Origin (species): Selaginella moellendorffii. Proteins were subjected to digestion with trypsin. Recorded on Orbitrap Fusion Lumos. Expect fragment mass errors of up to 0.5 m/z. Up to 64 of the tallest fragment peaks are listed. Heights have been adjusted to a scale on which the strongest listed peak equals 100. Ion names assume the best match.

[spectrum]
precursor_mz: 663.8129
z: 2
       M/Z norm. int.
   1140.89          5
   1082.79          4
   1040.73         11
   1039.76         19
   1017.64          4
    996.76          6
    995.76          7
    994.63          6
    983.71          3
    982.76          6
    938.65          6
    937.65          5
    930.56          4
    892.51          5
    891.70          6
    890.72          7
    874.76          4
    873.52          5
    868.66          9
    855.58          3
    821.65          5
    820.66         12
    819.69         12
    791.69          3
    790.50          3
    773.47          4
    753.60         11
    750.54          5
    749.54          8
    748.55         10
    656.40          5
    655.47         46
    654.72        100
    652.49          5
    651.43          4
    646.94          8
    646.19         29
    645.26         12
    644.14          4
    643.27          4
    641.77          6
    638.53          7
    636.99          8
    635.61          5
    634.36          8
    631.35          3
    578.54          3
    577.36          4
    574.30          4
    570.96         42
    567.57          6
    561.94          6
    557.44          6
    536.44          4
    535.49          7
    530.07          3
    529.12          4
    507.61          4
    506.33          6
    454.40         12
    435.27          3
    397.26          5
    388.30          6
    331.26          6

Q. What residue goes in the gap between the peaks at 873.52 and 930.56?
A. The peaks are 57.04 apart, matching glycine (G) with residue mass 57.02.

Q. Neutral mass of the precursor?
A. Using (m/z − 1.00728) × 2, the mass is 1325.611 Da.

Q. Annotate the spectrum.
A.
y4: 454.40
b6-17: 557.44
y5: 567.57
y11^2+: 570.96
b6: 574.30
y7: 753.60
b9-18: 855.58
y8: 868.66
b9: 873.52
b10: 930.56
y9: 982.76
y9 13C: 983.71
b11: 1017.64
y10: 1039.76
y10 13C: 1040.73

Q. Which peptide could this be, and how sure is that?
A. DATGNDVSLGSYK [99%]